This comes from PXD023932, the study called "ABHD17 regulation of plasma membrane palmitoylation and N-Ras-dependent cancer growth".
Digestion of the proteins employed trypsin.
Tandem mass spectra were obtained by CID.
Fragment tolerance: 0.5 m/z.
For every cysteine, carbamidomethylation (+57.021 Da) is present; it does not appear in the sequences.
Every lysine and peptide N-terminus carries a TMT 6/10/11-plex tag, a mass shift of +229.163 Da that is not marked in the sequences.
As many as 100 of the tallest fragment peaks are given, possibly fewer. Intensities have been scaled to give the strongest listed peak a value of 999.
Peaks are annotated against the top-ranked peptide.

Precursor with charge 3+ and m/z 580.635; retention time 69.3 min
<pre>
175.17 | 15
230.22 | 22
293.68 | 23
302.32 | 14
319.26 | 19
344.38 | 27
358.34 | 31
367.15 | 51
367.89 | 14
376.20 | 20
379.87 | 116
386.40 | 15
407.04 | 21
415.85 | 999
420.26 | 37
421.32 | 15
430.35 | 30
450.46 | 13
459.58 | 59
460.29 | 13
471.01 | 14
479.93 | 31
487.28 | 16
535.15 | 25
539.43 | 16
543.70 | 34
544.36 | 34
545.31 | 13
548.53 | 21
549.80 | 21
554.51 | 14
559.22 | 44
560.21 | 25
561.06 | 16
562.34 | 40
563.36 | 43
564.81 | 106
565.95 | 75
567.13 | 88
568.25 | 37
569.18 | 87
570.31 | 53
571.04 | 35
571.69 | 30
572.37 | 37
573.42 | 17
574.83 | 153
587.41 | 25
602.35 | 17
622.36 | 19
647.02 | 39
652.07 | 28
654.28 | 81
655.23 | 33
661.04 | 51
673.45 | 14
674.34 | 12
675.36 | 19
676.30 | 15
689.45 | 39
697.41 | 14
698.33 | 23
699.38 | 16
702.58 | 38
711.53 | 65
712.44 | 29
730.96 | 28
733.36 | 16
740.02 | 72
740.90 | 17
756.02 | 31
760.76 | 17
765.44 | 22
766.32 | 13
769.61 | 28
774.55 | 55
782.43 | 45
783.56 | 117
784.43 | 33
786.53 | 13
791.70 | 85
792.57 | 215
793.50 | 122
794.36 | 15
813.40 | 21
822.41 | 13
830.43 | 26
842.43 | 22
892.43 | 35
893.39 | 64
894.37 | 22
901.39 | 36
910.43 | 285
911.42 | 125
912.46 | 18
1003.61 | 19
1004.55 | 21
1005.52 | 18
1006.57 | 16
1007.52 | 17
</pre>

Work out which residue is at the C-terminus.
Arginine, written R.

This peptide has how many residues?
13 residues in total.

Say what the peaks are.
420.26 = y4+ | 567.13 = y5+ | 654.28 = y6+ | 782.43 = y7+ | 910.43 = y8+ | 430.35 = b2+ | 830.43 = b5+ | 415.85 = b5++ | 479.93 = b6++ | 587.41 = b8++ | 711.53 = b10++ | 740.02 = b11++ | 783.56 = b12++ | 574.83 = p-H2O+++ | 421.32 = y4+ isotope | 568.25 = y5+ isotope | 655.23 = y6+ isotope | 911.42 = y8+ isotope

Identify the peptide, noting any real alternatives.
SLREDQQSFTGSR
Confidence in the match: secure, 99%
Next best: none

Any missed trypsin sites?
1 skipped, after R3.

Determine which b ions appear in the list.
b2, b5, b6, b8, b10, b11 and b12.

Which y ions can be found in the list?
y4, y5, y6, y7 and y8.